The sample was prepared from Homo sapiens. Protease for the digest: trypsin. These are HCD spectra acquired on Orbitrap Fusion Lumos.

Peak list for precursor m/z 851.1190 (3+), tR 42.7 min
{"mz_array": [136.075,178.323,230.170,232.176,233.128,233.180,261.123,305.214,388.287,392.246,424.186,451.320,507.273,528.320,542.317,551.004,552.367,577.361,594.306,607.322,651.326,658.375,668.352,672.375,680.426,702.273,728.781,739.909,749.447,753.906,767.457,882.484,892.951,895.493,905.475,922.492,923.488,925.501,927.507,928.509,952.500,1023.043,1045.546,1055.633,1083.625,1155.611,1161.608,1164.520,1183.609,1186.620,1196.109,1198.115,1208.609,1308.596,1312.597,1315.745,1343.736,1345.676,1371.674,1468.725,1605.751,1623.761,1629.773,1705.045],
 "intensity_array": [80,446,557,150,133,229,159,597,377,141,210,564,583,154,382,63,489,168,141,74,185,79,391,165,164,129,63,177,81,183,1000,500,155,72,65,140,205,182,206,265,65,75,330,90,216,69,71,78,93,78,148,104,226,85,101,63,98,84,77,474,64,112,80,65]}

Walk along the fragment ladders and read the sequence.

At charge 3+, a precursor m/z of 851.1190 gives a neutral mass of 2550.335 Da.

y fragments, read from the C-terminus, starting with one water and one proton (19.018):
y1 451.320: +432.302 = K(+304.21)
y2 552.367: +101.047 = T
y3 680.426: +128.059 = Q
y4 767.457: +87.031 = S
y5 882.484: +115.027 = maybe D
y6 1045.546: +163.062 = Y
y7 1208.609: +163.063 = Y
y8 1371.674: +163.065 = Y
y9 1468.725: +97.051 = P
From the last y ion to the intact peptide (MH+): 1082.62 = an open gap

Stepping through the b ions from the N-terminus, beginning from a proton (1.007):
b1 392.246: +391.239 = S with the terminal +304.21
b2 507.273: +115.027 = D
b3 594.306: +87.033 = S
b4 651.326: +57.020 = G
b5 1083.625: +432.299 = K(+304.21)
b7 1343.736: +260.111 = maybe L/I + M(+15.99), or P + Y; order not shown

The steps fix [+304.2071]-SDSGK[+304.2071]PYYY[115.027 Da]SQTK[+304.2071], where a mass stands for residues that they leave open.

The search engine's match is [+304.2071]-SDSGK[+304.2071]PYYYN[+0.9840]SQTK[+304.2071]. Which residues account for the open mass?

115.027 = N[+0.9840] (calculated 115.027)
Whole peptide: calculated 2550.342 Da, measured 2550.335.

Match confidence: very strong, 99%
Interpreted peaks:
767.46: y4
305.21: cleaved tag
507.27: b2
451.32: y1
882.48: y5
552.37: y2
1468.73: y9
542.32: b5++
1045.55: y6
1208.61: y7
1083.63: b5
424.19: internal PYY
651.33: b4
753.91: b8++
577.36: internal SGK[+304.2071]
672.38: b7++
680.43: y3
261.12: internal PY
892.95: b10++
392.25: b1
594.31: b3
233.13: internal PY-CO
702.27: internal PYYYN[+0.9840]
1343.74: b7
1055.63: a5
749.45: y4-H2O
136.08: immonium Y
1371.67: y8
1023.04: y12++
1315.75: a7